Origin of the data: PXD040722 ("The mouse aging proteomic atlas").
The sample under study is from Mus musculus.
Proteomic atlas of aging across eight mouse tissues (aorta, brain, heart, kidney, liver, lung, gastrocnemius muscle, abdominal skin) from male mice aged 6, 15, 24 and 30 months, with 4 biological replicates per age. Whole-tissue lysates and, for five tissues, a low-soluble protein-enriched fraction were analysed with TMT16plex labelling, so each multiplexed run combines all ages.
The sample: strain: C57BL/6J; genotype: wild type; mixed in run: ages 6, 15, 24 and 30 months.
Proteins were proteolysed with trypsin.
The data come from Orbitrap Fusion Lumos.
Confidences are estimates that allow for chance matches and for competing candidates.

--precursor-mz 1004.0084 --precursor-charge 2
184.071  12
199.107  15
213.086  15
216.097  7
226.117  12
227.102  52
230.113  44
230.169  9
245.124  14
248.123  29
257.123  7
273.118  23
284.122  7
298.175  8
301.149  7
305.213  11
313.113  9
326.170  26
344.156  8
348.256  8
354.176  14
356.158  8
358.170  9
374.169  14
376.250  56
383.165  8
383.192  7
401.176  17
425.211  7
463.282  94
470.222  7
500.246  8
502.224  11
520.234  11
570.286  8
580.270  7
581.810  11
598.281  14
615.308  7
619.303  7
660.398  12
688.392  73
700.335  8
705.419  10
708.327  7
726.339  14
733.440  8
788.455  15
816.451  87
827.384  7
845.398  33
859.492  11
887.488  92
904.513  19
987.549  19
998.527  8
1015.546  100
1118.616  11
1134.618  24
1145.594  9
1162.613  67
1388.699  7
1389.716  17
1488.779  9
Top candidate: [TMTpro]-ASPQQAQFPEVGSGAQT
P(correct): 99%
Other contenders: none
Modifications: a TMTpro tag on the N-terminus | Calculated mass: 2006.0030 Da | Matched intensity: 81% | Neutral mass: 2006.002 Da
Fragment assignments:
184.071  12 <n/a>
199.107  15 <internal-PE-CO>
213.086  15 <n/a>
216.097  7 <internal-SGA>
226.117  12 <internal-PQ>
227.102  52 <internal-PE>
230.113  44 <y2-H2O>
230.169  9 <n/a>
245.124  14 <n/a>
248.123  29 <y2>
257.123  7 <internal-QQ>
273.118  23 <internal-GSGA>
284.122  7 <n/a>
298.175  8 <n/a>
301.149  7 <y3-H2O>
305.213  11 <tag ion>
313.113  9 <n/a>
326.170  26 <internal-PEV>
344.156  8 <internal-SGAQ>
348.256  8 <a1>
354.176  14 <internal-PQQ>
356.158  8 <internal-FPE-H2O>
358.170  9 <y4-H2O>
374.169  14 <internal-FPE>
376.250  56 <b1>
383.165  8 <n/a>
383.192  7 <internal-PEVG>
401.176  17 <n/a>
425.211  7 <internal-PQQA>
463.282  94 <b2>
470.222  7 <internal-PEVGS>
500.246  8 <n/a>
502.224  11 <y6-H2O>
520.234  11 <y6>
570.286  8 <n/a>
580.270  7 <n/a>
581.810  11 <n/a>
598.281  14 <n/a>
615.308  7 <n/a>
619.303  7 <y7>
660.398  12 <a4>
688.392  73 <b4>
700.335  8 <internal-PQQAQF>
705.419  10 <n/a>
708.327  7 <n/a>
726.339  14 <n/a>
733.440  8 <n/a>
788.455  15 <a5>
816.451  87 <b5>
827.384  7 <y9-H2O>
845.398  33 <y9>
859.492  11 <a6>
887.488  92 <b6>
904.513  19 <n/a>
987.549  19 <a7>
998.527  8 <b7-NH3>
1015.546  100 <b7>
1118.616  11 <n/a>
1134.618  24 <a8>
1145.594  9 <b8-NH3>
1162.613  67 <b8>
1388.699  7 <b10>
1389.716  17 <n/a>
1488.779  9 <n/a>